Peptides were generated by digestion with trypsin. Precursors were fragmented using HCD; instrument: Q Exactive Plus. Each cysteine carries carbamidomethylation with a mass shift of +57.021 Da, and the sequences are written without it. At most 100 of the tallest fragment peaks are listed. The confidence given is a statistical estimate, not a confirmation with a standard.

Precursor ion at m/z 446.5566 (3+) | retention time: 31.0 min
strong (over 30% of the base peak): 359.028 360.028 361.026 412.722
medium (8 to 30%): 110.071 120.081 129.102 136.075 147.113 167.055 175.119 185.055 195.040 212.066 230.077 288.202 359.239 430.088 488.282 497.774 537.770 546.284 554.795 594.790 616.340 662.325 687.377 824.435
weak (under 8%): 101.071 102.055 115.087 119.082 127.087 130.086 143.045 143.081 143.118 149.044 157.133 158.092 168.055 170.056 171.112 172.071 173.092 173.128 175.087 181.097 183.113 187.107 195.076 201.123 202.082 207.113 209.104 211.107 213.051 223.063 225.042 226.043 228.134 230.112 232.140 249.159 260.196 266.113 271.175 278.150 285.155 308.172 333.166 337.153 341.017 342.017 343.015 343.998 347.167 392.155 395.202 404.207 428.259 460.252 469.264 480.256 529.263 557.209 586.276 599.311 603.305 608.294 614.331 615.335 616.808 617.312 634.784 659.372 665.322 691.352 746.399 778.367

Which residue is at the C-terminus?
Residue: arginine (R).

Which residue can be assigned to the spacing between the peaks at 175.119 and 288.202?
The interval measures 113.083 and matches leucine or isoleucine (L/I), residue mass 113.084.

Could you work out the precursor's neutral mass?
The neutral mass is 1336.648 Da, from (m/z − 1.00728) × 3.

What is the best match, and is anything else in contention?
DNNGIHAQEALR - almost certain

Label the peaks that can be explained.
  175.12 y1
  288.20 y2
  359.24 y3
  488.28 y4
  616.34 y5
  687.38 y6
  824.44 y7
  412.72 y7 2+
  469.26 y8 2+
  497.77 y9 2+
  554.80 y10 2+
  230.08 b2
  158.09 y1-NH3
  271.18 y2-NH3
  599.31 y5-NH3
  404.21 y7-NH3 2+
  546.28 y10-NH3 2+
  603.31 y11-NH3 2+
  212.07 b2-H2O
  213.05 b2-NH3
  202.08 a2
  285.16 internal NGI
  308.17 internal GIH
  101.07 immonium Q
  102.06 immonium E
  110.07 immonium H

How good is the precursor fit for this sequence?
Calculation gives m/z 446.5567, hence an error of -0.3 ppm.

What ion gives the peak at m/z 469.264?
That peak, m/z 469.264, is y8 2+: the last 8 residues (IHAQEALR), charge 2+.